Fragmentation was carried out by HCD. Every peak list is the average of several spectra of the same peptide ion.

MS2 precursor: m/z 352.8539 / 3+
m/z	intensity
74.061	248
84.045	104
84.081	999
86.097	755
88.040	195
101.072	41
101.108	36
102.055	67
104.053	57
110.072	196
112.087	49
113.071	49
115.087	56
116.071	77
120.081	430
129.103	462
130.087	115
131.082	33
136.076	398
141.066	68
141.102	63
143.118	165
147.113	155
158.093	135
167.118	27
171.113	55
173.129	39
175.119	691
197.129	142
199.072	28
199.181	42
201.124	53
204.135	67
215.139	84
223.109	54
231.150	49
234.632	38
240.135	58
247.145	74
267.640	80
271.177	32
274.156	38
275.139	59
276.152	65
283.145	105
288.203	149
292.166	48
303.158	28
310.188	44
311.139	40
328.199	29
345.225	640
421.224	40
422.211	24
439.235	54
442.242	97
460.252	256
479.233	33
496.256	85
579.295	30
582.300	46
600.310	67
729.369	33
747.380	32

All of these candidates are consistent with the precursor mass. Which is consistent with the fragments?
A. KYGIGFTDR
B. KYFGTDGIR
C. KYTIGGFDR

B (KYFGTDGIR).

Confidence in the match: confident, 99%
Ion assignments:
175.119: y1
288.203: y2
345.225: y3
460.252: y4
292.166: b2
439.235: b3
496.256: b4
158.093: y1-NH3
271.177: y2-NH3
328.199: y3-NH3
442.242: y4-H2O
600.310: y6-H2O
747.380: y7-H2O
274.156: b2-H2O
275.139: b2-NH3
421.224: b3-H2O
422.211: b3-NH3
479.233: b4-NH3
579.295: b5-H2O
101.108: a1
143.118: internal GI-CO
171.113: internal GI
283.145: internal YF-CO
311.139: internal YF
74.061: immonium T
84.081: immonium K-NH3
86.097: immonium L/I
88.040: immonium D
112.087: immonium R-NH3
120.081: immonium F
136.076: immonium Y